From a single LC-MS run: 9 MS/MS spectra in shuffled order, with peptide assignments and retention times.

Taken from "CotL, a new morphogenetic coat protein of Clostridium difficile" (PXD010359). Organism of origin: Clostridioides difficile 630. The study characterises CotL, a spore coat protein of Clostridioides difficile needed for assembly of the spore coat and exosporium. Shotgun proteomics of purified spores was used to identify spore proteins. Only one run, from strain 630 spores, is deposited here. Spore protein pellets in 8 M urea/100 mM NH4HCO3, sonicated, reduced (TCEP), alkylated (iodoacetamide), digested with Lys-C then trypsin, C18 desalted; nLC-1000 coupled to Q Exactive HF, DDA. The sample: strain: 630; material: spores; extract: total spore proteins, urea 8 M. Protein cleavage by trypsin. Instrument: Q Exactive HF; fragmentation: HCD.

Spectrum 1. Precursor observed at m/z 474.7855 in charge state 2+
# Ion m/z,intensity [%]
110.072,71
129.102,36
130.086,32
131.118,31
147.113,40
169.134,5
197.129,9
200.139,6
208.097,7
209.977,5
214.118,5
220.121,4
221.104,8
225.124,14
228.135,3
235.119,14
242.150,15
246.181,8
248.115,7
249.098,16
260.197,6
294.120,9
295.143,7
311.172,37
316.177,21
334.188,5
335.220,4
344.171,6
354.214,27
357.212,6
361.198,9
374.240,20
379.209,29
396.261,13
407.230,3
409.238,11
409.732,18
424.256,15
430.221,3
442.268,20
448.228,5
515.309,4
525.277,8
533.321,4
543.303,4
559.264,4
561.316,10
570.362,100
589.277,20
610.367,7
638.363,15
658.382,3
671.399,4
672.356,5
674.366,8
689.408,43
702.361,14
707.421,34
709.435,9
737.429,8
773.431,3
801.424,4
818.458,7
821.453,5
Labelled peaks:
- y5, 570.362
- immonium H, 110.072
- y1, 147.113
- internal-PVN, 311.172
- y1-H2O, 129.102
- y6, 707.421
- y1-NH3, 130.086
- b3, 379.209
- y6^2, 354.214
- y3, 374.240
- y7-NH3^2, 409.732
- internal-PVNI, 424.256
- b2, 242.150
- b2-NH3, 225.124
- internal-HP, 235.119
- internal-PV, 197.129
- b3-H2O, 361.198
- y7-NH3, 818.458
- y3-NH3, 357.212
- y2, 260.197
- internal-NI-CO, 200.139
- internal-PV-CO, 169.134
- internal-HPV, 334.188
- internal-VN, 214.118
- internal-HPVN, 448.228
- internal-NI, 228.135
Proposed peptides:
#1 IQHPVNIK	99%
Eluted at 22.7 min

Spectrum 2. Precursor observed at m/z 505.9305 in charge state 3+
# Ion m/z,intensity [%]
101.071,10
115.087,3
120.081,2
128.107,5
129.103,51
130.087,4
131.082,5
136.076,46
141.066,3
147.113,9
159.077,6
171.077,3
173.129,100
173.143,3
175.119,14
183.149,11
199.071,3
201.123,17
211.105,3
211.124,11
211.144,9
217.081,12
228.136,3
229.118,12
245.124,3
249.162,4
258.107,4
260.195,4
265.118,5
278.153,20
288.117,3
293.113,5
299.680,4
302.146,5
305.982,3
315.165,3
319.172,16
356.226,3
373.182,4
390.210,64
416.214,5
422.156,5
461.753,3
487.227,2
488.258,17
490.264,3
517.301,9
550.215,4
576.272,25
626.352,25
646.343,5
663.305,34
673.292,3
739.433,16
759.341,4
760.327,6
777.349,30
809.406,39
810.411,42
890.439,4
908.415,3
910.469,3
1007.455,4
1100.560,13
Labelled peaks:
- y4, 390.210
- y7, 663.305
- y8, 777.349
- b6, 626.352
- y6, 576.272
- b7, 739.433
- y3, 319.172
- y1, 175.119
- y11, 1100.560
- b2, 217.081
- y8-NH3, 760.327
- y3-NH3, 302.146
- b4, 416.214
- y9, 890.439
- internal-ADA, 258.107
- y4-NH3, 373.182
- y8-H2O, 759.341
- b2-H2O, 199.071
- b3, 288.117
- b9-H2O^2, 461.753
- internal-N(deam)AK, 315.165
- y2-NH3, 245.124
- y5-H2O, 487.227
Proposed peptides:
#1 TN(deam)AKPIINSADAGSR	98%
Eluted at 29.0 min

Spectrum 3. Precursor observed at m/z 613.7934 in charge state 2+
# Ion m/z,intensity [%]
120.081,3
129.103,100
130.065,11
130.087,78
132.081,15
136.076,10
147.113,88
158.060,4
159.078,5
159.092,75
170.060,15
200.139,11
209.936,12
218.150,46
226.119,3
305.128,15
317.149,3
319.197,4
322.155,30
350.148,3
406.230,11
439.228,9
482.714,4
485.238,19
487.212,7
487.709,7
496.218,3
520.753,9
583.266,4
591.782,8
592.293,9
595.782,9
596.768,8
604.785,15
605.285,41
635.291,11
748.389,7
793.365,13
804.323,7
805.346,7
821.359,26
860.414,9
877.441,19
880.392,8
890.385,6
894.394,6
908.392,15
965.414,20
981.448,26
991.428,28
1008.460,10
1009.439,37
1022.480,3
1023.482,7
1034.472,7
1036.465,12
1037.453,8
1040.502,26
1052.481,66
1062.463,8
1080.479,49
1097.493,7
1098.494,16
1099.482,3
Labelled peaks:
- y1-H2O, 129.103
- y1, 147.113
- y1-NH3, 130.087
- immonium W, 159.092
- a9, 1052.481
- b9, 1080.479
- y2, 218.150
- p-NH3^2, 605.285
- b8, 1009.439
- a2, 322.155
- b8-H2O, 991.428
- y9, 1040.502
- b6, 821.359
- a8, 981.448
- y8, 877.441
- b7, 908.392
- p-H2O^2, 604.785
- a6, 793.365
- y4, 406.230
- y2-H2O, 200.139
- b4, 635.291
- immonium Y, 136.076
- y8-NH3, 860.414
- y6, 592.293
- y9^2, 520.753
- y8^2, 439.228
- a7, 880.392
- b9-H2O, 1062.463
- y9-NH3, 1023.482
- y7, 748.389
- b6-NH3, 804.323
- b7-H2O, 890.385
- y3, 319.197
- b2, 350.148
- b8-H2O^2, 496.218
- y9-H2O, 1022.480
Proposed peptides:
#1 WYERGESTAK	99%
Eluted at 17.4 min

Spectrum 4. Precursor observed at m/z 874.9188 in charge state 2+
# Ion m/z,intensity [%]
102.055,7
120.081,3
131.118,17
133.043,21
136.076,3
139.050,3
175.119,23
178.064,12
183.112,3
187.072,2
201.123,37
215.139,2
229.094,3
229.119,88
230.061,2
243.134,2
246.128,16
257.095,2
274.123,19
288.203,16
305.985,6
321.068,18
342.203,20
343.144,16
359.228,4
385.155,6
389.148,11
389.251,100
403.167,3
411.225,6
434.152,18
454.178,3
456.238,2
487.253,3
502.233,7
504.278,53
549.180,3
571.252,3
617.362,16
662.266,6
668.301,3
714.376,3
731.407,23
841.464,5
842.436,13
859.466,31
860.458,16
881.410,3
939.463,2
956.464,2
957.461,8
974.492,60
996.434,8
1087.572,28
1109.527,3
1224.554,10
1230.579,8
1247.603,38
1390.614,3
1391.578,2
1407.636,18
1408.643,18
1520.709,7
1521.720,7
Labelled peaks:
- y3, 389.251
- b2, 229.119
- y8, 974.492
- y4, 504.278
- y10, 1247.603
- a2, 201.123
- y7, 859.466
- y9, 1087.572
- y6, 731.407
- y1, 175.119
- immonium C(cam), 133.043
- b3, 342.203
- internal-LC(cam), 274.123
- internal-C(cam)C(cam), 321.068
- y11 M+1, 1408.643
- internal-LC(cam)C(cam), 434.152
- y11, 1407.636
- y5, 617.362
- y2, 288.203
- internal-LC(cam)-CO, 246.128
- y7-NH3, 842.436
- internal-C(cam)ID, 389.148
- y8-NH3, 957.461
- y10-NH3, 1230.579
- b4, 502.233
- immonium E, 102.055
- y12 M+1, 1521.720
- y12, 1520.709
- internal-ELC(cam)-H2O, 385.155
- b5, 662.266
- y11-NH3, 1390.614
- y4-NH3, 487.253
- y6-NH3, 714.376
- internal-C(cam)C(cam)ID, 549.180
- internal-ELC(cam), 403.167
- internal-TL, 215.139
- internal-EL, 243.134
Proposed peptides:
#1 VELC(cam)C(cam)IDQNLN(deam)TLR	99%
Eluted at 66.7 min

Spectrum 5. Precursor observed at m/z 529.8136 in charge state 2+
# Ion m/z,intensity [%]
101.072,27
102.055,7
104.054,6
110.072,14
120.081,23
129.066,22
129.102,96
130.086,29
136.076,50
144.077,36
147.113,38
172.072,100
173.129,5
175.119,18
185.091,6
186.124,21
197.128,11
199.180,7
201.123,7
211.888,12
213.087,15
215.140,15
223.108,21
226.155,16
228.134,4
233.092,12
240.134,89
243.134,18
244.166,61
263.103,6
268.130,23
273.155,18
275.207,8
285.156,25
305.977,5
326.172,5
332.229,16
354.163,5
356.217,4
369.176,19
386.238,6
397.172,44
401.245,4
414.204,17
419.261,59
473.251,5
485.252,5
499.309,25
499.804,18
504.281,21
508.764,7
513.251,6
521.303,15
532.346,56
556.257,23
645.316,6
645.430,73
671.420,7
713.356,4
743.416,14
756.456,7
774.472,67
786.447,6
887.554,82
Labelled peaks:
- b1, 172.072
- y1-H2O, 129.102
- y8, 887.554
- y6, 645.430
- y7, 774.472
- y4, 419.261
- y5, 532.346
- b3-NH3, 397.172
- y1, 147.113
- a1, 144.077
- y1-NH3, 130.086
- immonium Q, 101.072
- b2, 285.156
- b2-NH3, 268.130
- internal-GK, 186.124
- internal-LE, 243.134
- internal-SGK, 273.155
- y3, 332.229
- internal-LE-CO, 215.140
- p-NH3^2, 521.303
- y2, 275.207
- y7-H2O, 756.456
- internal-IS, 201.123
- immonium E, 102.055
- internal-ISGK, 386.238
- internal-IS-CO, 173.129
- internal-LEI, 356.217
Proposed peptides:
#1 (carb)-QLEIISGKK	90%
Eluted at 49.9 min

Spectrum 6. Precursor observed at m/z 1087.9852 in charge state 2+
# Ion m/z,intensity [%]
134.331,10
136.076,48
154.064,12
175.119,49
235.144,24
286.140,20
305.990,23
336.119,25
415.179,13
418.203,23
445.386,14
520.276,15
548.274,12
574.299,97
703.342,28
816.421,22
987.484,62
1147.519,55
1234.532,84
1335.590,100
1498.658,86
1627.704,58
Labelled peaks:
- y12, 1335.590
- y5, 574.299
- y13, 1498.658
- y11, 1234.532
- y9, 987.484
- y14, 1627.704
- y10, 1147.519
- y1, 175.119
- immonium Y, 136.076
- y6, 703.342
- internal-YDG, 336.119
- a2, 235.144
- y3, 418.203
- y7, 816.421
- internal-DGL, 286.140
- a5, 520.276
- internal-DGLE, 415.179
- b5, 548.274
Proposed peptides:
#1 VYDGLEYTSC(cam)GNLEGVQDR	99%
Eluted at 59.9 min

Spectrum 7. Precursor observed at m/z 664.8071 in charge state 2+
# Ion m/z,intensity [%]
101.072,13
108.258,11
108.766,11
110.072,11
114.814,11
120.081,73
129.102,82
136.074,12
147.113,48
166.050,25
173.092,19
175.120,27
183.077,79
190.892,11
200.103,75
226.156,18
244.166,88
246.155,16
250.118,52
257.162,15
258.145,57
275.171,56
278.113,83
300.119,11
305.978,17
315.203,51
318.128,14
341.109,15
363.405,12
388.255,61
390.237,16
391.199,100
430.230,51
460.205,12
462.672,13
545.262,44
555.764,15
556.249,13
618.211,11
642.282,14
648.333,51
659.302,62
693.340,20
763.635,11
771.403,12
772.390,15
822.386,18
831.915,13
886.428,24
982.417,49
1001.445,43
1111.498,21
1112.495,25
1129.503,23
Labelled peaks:
- y2, 244.166
- y1-H2O, 129.102
- b2-NH3, 183.077
- b2, 200.103
- y6, 659.302
- y3, 315.203
- y4, 430.230
- y1, 147.113
- y5, 545.262
- y9, 1001.445
- y10-NH3, 1112.495
- y8, 886.428
- y10, 1129.503
- y10-H2O, 1111.498
- y2-H2O, 226.156
- y7, 772.390
- immonium Q, 101.072
- y10-H2O^2, 556.249
Proposed peptides:
#1 AQQDNINN(deam)DAPK	95%
Eluted at 17.7 min

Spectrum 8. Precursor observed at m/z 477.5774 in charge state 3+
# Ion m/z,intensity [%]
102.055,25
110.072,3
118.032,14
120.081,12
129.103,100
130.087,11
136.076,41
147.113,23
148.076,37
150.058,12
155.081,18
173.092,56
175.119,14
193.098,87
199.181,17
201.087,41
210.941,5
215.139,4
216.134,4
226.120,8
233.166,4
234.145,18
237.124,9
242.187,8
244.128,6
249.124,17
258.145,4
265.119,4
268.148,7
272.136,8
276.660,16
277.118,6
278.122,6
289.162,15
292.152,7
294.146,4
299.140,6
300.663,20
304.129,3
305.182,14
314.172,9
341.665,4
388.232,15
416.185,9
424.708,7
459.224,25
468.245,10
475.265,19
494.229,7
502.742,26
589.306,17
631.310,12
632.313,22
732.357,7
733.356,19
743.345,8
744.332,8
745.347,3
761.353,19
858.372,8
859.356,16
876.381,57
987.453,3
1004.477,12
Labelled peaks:
- y8, 876.381
- a2, 173.092
- b2, 201.087
- y9^2, 502.742
- immonium E, 102.055
- y7, 761.353
- y4, 475.265
- y5, 589.306
- y8-NH3, 859.356
- y3, 388.232
- y2, 289.162
- y1, 175.119
- y9, 1004.477
- b3, 314.172
- y8-H2O, 858.372
- y2-NH3, 272.136
- y7-H2O, 743.345
- y7-NH3, 744.332
- y9-NH3^2, 494.229
- y9-NH3, 987.453
Proposed peptides:
#1 AELIKN(deam)GDNSVNR	99%
Eluted at 24.5 min

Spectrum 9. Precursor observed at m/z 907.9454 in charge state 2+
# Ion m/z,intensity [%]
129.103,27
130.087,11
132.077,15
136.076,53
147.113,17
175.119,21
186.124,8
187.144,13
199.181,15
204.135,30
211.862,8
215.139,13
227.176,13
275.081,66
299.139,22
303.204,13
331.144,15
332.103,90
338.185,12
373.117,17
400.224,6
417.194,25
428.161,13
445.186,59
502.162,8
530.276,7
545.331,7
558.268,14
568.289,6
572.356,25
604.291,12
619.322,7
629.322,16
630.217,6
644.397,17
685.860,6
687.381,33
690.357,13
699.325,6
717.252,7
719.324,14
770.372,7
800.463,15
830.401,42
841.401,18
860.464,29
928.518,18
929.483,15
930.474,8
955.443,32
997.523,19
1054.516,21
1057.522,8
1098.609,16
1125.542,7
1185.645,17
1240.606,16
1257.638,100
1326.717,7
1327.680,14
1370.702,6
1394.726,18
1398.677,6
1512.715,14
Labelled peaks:
- y12, 1257.638
- b3, 332.103
- b2, 275.081
- b4, 445.186
- immonium Y, 136.076
- b8, 955.443
- y2, 204.135
- y9, 860.464
- y1-H2O, 129.103
- a4, 417.194
- y10, 997.523
- y1, 147.113
- y12^2, 629.322
- y12-NH3, 1240.606
- internal-LL-CO, 199.181
- internal-C(cam)GL, 331.144
- b14, 1512.715
- b5, 558.268
- y3, 303.204
- b4-NH3, 428.161
- internal-LL, 227.176
- y7, 690.357
- y1-NH3, 130.087
- y2-H2O, 186.124
- a5, 530.276
- b10, 1125.542
- y13^2, 685.860
- b13, 1398.677
- y13, 1370.702
- internal-PYHGIM, 699.325
- internal-PYHGI, 568.289
- y4-NH3, 400.224
Proposed peptides:
#1 NC(cam)GLLPYHGIMAANVGK	90%
Eluted at 64.4 min